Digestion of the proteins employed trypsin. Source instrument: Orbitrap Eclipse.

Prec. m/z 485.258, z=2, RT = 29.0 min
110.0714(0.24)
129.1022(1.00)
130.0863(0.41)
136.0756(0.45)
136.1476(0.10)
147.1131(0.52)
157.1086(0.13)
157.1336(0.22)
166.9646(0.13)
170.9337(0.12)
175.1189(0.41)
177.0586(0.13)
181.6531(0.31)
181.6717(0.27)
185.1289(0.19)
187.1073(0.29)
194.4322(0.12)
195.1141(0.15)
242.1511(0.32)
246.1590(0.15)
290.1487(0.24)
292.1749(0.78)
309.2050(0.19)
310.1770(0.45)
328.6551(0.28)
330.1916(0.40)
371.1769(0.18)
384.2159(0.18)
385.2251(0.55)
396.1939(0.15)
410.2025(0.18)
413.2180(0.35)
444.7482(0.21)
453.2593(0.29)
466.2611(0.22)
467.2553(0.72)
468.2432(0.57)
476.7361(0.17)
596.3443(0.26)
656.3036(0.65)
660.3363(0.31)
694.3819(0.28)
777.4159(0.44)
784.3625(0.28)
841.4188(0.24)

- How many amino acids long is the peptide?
  8 residues long.

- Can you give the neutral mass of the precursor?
  The m/z less the proton mass (1.00728), all multiplied by 2, is 968.501 Da.

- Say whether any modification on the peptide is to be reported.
  Yes. What should be reported: oxidation on M2.

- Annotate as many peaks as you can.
  147.1131 y1 +K, 310.1770 y2 +Y, 466.2611 y4 +GV, 694.3819 y6 +ID, 841.4188 y7 +M[Oxidation], 660.3363 b6, 129.1022 y1-H2O, 130.0863 y1-NH3, 777.4159 y7-CH4SO, 596.3443 b6-CH4SO, 453.2593 p-CH4SO++, 476.7361 p-NH3++, 136.0756 Y immonium

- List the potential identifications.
  KM[Oxidation]IDGVYK
Match confidence: confident

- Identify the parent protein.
  ESX-1 secretion-associated protein EspE (espE, P9WJD3), residues 108 to 115.

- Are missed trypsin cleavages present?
  1 left uncut: after K1.